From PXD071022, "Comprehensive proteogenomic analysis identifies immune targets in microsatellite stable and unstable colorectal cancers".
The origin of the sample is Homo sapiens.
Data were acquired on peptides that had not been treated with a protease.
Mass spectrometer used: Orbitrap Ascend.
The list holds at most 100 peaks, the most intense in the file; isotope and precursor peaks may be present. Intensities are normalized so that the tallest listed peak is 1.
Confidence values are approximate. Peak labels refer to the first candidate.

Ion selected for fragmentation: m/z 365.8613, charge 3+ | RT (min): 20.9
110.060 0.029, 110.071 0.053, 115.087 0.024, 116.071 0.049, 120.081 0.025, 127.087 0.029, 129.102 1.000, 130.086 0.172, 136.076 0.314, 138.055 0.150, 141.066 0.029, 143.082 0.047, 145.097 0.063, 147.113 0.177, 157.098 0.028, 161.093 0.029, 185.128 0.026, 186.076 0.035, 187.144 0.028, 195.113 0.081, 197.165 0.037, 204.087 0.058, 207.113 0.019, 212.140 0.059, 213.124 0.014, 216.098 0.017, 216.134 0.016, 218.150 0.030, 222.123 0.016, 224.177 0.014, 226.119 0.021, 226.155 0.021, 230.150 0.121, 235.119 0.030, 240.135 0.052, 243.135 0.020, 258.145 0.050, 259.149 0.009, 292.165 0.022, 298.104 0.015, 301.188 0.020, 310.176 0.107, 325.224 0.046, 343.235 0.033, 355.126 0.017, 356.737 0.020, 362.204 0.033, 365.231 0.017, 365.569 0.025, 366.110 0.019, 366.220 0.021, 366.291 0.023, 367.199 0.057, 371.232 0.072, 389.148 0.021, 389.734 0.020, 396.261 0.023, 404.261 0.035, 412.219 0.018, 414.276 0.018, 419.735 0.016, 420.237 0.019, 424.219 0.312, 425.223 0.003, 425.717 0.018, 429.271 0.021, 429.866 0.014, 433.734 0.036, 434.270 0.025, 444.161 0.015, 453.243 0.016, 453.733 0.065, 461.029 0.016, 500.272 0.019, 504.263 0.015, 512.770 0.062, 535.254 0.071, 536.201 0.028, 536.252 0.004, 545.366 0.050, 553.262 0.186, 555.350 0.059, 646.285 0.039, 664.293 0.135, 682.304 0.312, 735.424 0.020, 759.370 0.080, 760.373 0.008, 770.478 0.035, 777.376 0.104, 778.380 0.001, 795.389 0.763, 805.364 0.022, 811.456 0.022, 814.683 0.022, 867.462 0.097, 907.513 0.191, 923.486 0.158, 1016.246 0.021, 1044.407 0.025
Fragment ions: 147.113 y1 +K, 310.176 y2 +Y, 424.219 y4 +GG, 553.262 y5 +E, 682.304 y6 +E, 795.389 y7 +I, 923.486 y8 +K, 512.770 y9++ +T, 301.188 b3 +ATK, 414.276 b4 +I, 129.102 y1-H2O, 130.086 y1-NH3, 292.165 y2-H2O, 535.254 y5-H2O, 664.293 y6-H2O, 777.376 y7-H2O, 453.243 y8-H2O++, 453.733 y8-NH3++, 396.261 b4-H2O, 145.097 a2, 212.140 int(TK-H2O), 230.150 int(TK), 243.135 int(IE), 325.224 int(TKI-H2O), 343.235 int(TKI), 371.232 int(KIE), 500.272 int(KIEE), 136.076 immonium Y, 425.223 y4 isotope, 778.380 y7-H2O isotope
Candidates:
1) ATKIEEGGYK	firm, 99%
Calculated monoisotopic mass: 1094.5608 Da
Share of listed intensity explained: 66%
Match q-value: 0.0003
Protein match: NAD-capped RNA hydrolase NUDT12 (NUDT12, Q9BQG2)
Location: 290-299
Organism: Homo sapiens
Measured neutral mass: 1094.562 Da